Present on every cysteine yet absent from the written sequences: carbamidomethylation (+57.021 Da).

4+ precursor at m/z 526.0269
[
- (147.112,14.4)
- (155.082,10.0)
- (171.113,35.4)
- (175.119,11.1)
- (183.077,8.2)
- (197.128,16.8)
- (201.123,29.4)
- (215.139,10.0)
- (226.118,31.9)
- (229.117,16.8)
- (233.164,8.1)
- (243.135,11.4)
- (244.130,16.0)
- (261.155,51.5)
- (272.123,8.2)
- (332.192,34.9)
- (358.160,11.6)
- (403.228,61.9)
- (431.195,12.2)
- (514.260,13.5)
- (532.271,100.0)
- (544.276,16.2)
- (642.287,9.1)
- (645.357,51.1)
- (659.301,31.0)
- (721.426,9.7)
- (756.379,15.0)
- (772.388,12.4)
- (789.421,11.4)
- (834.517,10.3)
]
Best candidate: [+42.0106]-KMEIDLKDLEAQIEAANK, strong
Modified residues: acetylation on the N-terminus; Intensity explained: 81%; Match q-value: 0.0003; Source protein: Myosin-10 (Myh10, Q61879); Protein positions: 1621-1638
Marked peaks: y(1) = 147.11 | b(1) = 171.11 | ID-28 internal = 201.12 | EI-28 internal = 215.14 | ID internal = 229.12 | EI internal = 243.14 | y(2)-17 = 244.13 | y(2) = 261.16 | EAA internal = 272.12 | y(3) = 332.19 | EID internal = 358.16 | y(4) = 403.23 | b(3) = 431.20 | y(5)-18 = 514.26 | y(5) = 532.27 | b(4) = 544.28 | y(6) = 645.36 | b(5) = 659.30 | y(7)-17 = 756.38 | b(6) = 772.39

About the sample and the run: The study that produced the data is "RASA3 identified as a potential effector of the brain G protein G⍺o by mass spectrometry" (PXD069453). Sample organism: Mus musculus. The sample: material: whole brain lysate immunoprecipitate; treatment: anti-Gαo IP, GDP; dose: 100 µM nucleotide; extract: gel plug in-gel tryptic digest. Protease used: trypsin. Instrument used: Q Exactive Plus.